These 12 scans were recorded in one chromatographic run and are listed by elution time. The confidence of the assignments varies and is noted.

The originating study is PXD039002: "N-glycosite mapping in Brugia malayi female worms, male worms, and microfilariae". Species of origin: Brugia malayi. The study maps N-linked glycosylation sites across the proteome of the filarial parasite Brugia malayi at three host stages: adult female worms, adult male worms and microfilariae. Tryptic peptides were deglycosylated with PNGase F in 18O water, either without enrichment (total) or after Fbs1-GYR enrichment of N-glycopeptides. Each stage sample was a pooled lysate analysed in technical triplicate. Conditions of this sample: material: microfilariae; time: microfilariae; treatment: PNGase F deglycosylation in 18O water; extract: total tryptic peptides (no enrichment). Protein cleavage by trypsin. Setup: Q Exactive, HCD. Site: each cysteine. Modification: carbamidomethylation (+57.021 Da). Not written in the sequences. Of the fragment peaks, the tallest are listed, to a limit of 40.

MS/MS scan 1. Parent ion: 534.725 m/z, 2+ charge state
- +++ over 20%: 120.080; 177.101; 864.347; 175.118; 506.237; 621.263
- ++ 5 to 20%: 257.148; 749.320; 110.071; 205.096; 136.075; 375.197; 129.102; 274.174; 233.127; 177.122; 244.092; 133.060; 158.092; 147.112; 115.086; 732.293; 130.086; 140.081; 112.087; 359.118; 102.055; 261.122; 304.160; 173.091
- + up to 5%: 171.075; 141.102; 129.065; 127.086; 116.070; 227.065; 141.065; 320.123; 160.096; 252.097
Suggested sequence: GFDQDMAER 99%
Elemental formula: C43H65N13O17S; Bonds covered: 7 of 8; Neutral mass: 1067.435 Da
Identified fragments:
  102.055 imm(E)
  112.087 imm(R-17)
  120.080 imm(F)
  158.092 y1-17
  175.118 y1
  177.101 a2
  205.096 b2
  244.092 DQ internal
  304.160 y2
  320.123 b3
  359.118 DQD internal
  375.197 y3
  506.237 y4
  621.263 y5
  732.293 y6-17
  749.320 y6
  864.347 y7

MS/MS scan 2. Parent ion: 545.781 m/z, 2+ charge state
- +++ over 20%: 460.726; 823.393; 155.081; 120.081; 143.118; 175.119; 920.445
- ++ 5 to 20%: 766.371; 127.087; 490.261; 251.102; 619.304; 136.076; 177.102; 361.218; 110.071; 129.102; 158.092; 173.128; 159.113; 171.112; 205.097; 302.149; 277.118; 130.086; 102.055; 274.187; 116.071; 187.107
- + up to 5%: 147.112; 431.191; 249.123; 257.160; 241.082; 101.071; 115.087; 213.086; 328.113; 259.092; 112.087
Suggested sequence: AVPGFEESVR 99%
Elemental formula: C48H75N13O16; Bonds covered: 8 of 9; Neutral mass: 1089.547 Da
Identified fragments:
  102.055 imm(E)
  112.087 imm(R-17)
  120.081 imm(F)
  127.087 PG-28 internal
  143.118 a2
  155.081 PG internal
  158.092 y1-17
  159.113 SV-28 internal
  171.112 b2
  175.119 y1
  177.102 GF-28 internal
  187.107 SV internal
  205.097 GF internal
  241.082 EE-18 internal
  249.123 FE-28 internal
  257.160 y2-17
  259.092 EE internal
  274.187 y2
  277.118 FE internal
  302.149 PGF internal
  361.218 y3
  431.191 PGFE internal
  460.726 y8^2
  490.261 y4
  619.304 y5
  766.371 y6
  823.393 y7
  920.445 y8

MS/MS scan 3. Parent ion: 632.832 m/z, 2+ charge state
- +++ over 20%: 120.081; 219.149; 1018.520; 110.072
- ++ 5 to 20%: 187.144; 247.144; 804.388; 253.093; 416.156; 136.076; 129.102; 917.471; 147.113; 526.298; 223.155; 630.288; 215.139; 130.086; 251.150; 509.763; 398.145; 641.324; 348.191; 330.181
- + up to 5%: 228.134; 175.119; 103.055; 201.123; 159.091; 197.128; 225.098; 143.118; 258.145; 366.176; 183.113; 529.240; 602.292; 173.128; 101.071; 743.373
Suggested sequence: FVTLYDHIEK 99%
Elemental formula: C60H89N13O17; Bonds covered: 6 of 9; Neutral mass: 1263.649 Da
Identified fragments:
  110.072 imm(H)
  120.081 imm(F)
  129.102 y1-18
  130.086 y1-17
  136.076 imm(Y)
  147.113 y1
  173.128 VT-28 internal
  183.113 VT-18 internal
  187.144 TL-28 internal
  197.128 TL-18 internal
  201.123 VT internal
  215.139 TL internal
  219.149 a2
  223.155 HI-28 internal
  225.098 DH-28 internal
  247.144 b2
  251.150 HI internal
  253.093 DH internal
  258.145 y2-18
  330.181 b3-18
  348.191 b3
  366.176 DHI internal
  416.156 YDH internal
  509.763 y8^2
  526.298 y4
  529.240 LYDH internal
  641.324 y5
  804.388 y6
  917.471 y7
  1018.520 y8

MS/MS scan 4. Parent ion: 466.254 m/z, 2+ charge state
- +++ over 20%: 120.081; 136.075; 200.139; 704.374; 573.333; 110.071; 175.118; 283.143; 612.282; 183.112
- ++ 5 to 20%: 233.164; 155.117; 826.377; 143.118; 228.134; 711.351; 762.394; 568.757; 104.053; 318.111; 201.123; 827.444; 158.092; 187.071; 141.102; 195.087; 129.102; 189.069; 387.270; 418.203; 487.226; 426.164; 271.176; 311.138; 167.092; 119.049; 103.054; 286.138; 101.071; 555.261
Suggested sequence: NLMGEVLR 99%
Elemental formula: C39H70N12O12S; Bonds covered: 4 of 7; Neutral mass: 930.493 Da
Identified fragments:
  104.053 imm(M)
  158.092 y1-17
  175.118 y1
  200.139 a2
  228.134 b2
  271.176 y2-17
  286.138 GEV internal
  318.111 MGE internal
  387.270 y3
  573.333 y5
  704.374 y6
Further peaks fit a co-eluting peptide: IFYFDVGHNER, 3+, precursor 466.23. Ions: y3 418.203, y4 555.261, y5 612.282, y6 711.351, y7 826.377

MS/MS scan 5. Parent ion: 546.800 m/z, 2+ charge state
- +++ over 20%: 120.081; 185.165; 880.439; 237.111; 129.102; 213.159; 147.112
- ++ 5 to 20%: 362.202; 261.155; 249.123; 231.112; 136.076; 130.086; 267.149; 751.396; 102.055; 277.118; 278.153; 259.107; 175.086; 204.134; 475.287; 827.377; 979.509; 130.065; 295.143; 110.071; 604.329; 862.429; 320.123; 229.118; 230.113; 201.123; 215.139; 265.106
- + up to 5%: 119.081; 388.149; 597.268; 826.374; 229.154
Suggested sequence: LVEFELTGGK 99%
Elemental formula: C50H81N11O16; Bonds covered: 9 of 9; Neutral mass: 1091.585 Da
Identified fragments:
  102.055 imm(E)
  120.081 imm(F)
  129.102 y1-18
  130.086 y1-17
  147.112 y1
  185.165 a2
  201.123 VE-28 internal
  204.134 y2
  213.159 b2
  215.139 LT internal
  229.118 VE internal
  249.123 EF-28 internal
  259.107 EF-18 internal
  261.155 y3
  277.118 EF internal
  362.202 y4
  475.287 y5
  604.329 y6
  751.396 y7
  862.429 y8-18
  880.439 y8
  979.509 y9

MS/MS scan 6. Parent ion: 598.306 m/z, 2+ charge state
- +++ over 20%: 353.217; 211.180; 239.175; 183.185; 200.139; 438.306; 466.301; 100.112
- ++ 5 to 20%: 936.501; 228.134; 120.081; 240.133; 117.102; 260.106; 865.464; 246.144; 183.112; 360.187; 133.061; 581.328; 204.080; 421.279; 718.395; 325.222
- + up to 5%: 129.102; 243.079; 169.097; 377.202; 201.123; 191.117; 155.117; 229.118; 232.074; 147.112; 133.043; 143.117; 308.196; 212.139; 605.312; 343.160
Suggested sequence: VCAFLDLTEK 90%
Elemental formula: C53H86N12O17S; Bonds covered: 6 of 9; Neutral mass: 1194.597 Da
Identified fragments:
  120.081 imm(F)
  129.102 y1-18
  133.043 imm(C(cam))
  147.112 y1
  260.106 b2
  377.202 y3
  605.312 y5
  718.395 y6
  865.464 y7
  936.501 y8

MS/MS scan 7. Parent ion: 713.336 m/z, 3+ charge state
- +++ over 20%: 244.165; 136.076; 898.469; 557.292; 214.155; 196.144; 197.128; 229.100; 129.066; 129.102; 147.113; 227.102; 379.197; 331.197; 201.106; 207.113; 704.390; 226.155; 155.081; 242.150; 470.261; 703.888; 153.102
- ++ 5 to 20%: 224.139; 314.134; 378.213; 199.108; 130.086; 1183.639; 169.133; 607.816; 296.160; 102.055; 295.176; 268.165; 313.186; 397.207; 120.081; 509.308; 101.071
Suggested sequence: YAEGYLNESDANVELPEPK 60%
Neutral mass: 2136.986 Da
Identified fragments:
  102.055 imm(E)
  129.102 y1-18
  130.086 y1-17
  136.076 imm(Y)
  147.113 y1
  207.113 a2
  226.155 y2-18
  244.165 y2
  470.261 y4

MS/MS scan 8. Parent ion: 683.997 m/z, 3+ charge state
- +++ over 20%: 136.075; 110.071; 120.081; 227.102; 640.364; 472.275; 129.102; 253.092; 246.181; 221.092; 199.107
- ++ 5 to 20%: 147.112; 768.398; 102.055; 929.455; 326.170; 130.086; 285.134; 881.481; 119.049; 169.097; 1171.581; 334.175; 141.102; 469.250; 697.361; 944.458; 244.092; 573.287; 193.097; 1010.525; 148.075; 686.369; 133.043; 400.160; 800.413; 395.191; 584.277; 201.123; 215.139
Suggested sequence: YGLLFHDQCFEPAPEVK 90%
Elemental formula: C95H136N22O27S; Bonds covered: 6 of 16; Neutral mass: 2048.969 Da
Identified fragments:
  102.055 imm(E)
  110.071 imm(H)
  120.081 imm(F)
  129.102 y1-18
  130.086 y1-17
  133.043 imm(C(cam))
  136.075 imm(Y)
  141.102 PA-28 internal
  147.112 y1
  169.097 PA internal
  193.097 a2
  199.107 EP-28 internal
  221.092 b2
  227.102 EP internal
  244.092 DQ internal
  246.181 y2
  253.092 HD internal
  285.134 FH internal
  326.170 PEV internal
  334.175 b3
  395.191 EPAP internal
  400.160 FHD internal
  472.275 y4
  640.364 y6
Further peaks fit a co-eluting peptide: KLESDINELEIALDHANK, 3+, precursor 684.69. Ions: y4 469.250, b5 573.287, y5 584.277, b6 686.369, y6 697.361, y7 768.398, b7 800.413, y8 881.481, b8 929.455, y9 1010.525, b10 1171.581

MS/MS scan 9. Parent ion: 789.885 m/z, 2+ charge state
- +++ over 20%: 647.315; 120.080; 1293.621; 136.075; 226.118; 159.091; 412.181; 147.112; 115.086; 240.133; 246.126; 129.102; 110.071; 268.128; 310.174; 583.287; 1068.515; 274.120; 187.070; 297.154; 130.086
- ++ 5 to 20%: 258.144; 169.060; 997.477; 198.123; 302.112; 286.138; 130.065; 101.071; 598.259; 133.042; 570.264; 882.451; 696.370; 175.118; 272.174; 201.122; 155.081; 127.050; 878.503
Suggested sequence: [+42.0106]-GSVPQADWICLYK 99%
Elemental formula: C72H107N17O21S; Bonds covered: 9 of 12; Neutral mass: 1577.755 Da
Identified fragments:
  101.071 imm(Q)
  129.102 y1-18
  130.086 y1-17
  133.042 imm(C(cam))
  136.075 imm(Y)
  147.112 y1
  159.091 imm(W)
  169.060 b2-18
  187.070 b2
  198.123 PQ-28 internal
  226.118 PQ internal
  246.126 IC-28 internal
  258.144 a3
  268.128 b3-18
  274.120 IC internal
  286.138 b3
  297.154 PQA internal
  302.112 DW internal
  310.174 y2
  412.181 PQAD internal
  583.287 y4
  598.259 PQADW internal
  647.315 y10^2
  696.370 y5
  882.451 y6
  997.477 y7
  1068.515 y8
  1293.621 y10

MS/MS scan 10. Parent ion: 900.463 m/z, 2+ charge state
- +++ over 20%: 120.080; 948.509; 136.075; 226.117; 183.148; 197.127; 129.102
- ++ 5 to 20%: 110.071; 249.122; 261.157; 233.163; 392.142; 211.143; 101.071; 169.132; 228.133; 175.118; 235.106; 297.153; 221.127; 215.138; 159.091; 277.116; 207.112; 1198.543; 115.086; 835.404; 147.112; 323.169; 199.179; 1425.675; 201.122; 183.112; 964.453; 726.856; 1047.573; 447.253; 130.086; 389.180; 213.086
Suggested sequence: ITFEDFVPIYQSVNK 90%
Elemental formula: C85H126N18O25; Bonds covered: 6 of 14; Neutral mass: 1798.911 Da
Identified fragments:
  101.071 imm(Q)
  120.080 imm(F)
  129.102 y1-18
  130.086 y1-17
  136.075 imm(Y)
  147.112 y1
  183.148 PI-28 internal
  197.127 b2-18
  211.143 PI internal
  215.138 b2
  221.127 TF-28 internal
  249.122 TF internal
  261.157 y2
  277.116 FE internal
  392.142 FED internal
  447.253 y4
  835.404 y14-17^2
  948.509 y8
  1047.573 y9

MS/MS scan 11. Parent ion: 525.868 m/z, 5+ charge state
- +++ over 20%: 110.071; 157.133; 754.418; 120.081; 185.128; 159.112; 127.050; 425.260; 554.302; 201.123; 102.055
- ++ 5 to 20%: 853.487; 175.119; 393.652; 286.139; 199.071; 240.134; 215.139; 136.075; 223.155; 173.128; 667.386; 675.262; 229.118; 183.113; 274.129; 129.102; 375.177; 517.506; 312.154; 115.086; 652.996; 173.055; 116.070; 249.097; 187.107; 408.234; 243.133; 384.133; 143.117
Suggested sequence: GDLAAIESVEGPHHMDIVSLEHIR 90%
Elemental formula: C113H181N33O37S; Bonds covered: 8 of 23; Neutral mass: 2624.304 Da
Identified fragments:
  102.055 imm(E)
  110.071 imm(H)
  173.055 b2
  175.119 y1
  286.139 b3
  384.133 HMD internal
  408.234 y3-17
  425.260 y3
  554.302 y4
  667.386 y5
  754.418 y6
  853.487 y7

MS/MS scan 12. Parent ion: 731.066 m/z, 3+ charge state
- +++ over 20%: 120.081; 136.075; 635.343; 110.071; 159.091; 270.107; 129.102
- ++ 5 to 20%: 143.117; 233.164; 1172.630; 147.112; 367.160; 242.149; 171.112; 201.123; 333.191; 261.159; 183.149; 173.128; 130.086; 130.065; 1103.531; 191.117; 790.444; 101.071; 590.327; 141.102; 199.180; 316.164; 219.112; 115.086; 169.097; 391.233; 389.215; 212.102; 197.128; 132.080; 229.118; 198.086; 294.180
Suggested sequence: FLIQSVYAPPGDLSLGSIWK 90%
Elemental formula: C105H159N23O28; Bonds covered: 7 of 19; Neutral mass: 2190.176 Da
Identified fragments:
  101.071 imm(Q)
  120.081 imm(F)
  129.102 y1-18
  130.086 y1-17
  136.075 imm(Y)
  141.102 AP-28 internal
  143.117 LG-28 internal
  147.112 y1
  159.091 imm(W)
  169.097 AP internal
  171.112 LG internal
  173.128 LS-28 internal
  201.123 LS internal
  229.118 DL internal
  233.164 a2
  242.149 IQ internal
  261.159 b2
  270.107 PGD internal
  316.164 y2-17
  333.191 y2
  367.160 PPGD internal
  590.327 y5
  635.343 y12^2
  790.444 y7
  1172.630 y11